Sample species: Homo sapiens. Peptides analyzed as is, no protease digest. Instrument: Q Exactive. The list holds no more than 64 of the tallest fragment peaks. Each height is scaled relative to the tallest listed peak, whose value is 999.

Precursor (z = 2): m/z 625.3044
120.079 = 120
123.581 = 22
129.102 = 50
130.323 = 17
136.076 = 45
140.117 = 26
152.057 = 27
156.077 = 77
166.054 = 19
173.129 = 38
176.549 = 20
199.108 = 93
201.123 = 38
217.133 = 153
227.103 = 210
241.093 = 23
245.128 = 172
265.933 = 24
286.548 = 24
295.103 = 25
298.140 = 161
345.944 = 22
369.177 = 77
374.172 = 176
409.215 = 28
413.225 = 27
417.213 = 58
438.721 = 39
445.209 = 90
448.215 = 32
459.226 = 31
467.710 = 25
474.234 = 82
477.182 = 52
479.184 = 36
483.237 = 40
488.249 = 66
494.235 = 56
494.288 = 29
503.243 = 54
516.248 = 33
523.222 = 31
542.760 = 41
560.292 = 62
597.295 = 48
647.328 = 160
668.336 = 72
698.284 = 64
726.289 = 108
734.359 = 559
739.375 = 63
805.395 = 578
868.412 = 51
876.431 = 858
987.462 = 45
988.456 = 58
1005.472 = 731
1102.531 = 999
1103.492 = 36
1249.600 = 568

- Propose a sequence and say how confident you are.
  1) FPEAASSFRTH	99%

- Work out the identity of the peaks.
  120.079 is F immonium; 156.077 is y1; 199.108 is PE-CO internal; 217.133 is a2; 227.103 is PE internal; 245.128 is b2; 298.140 is PEA internal; 369.177 is PEAA internal; 374.172 is b3; 413.225 is y3; 417.213 is a4; 438.721 is y8++; 445.209 is b4; 488.249 is a5; 494.235 is y9-H2O++; 503.243 is y9++; 516.248 is b5; 542.760 is y10-H2O++; 560.292 is y4; 647.328 is y5; 734.359 is y6; 805.395 is y7; 876.431 is y8; 987.462 is y9-H2O; 988.456 is y9-NH3; 1005.472 is y9; 1102.531 is y10; 1249.600 is precursor

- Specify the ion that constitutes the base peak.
  m/z: 1102.531 | Ion: y10 | Description: the last 10 residues (PEAASSFRTH), charge 1+

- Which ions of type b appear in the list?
  b2, b3, b4 and b5.

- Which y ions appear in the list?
  y1, y3, y4, y5, y6, y7, y8, y9 and y10.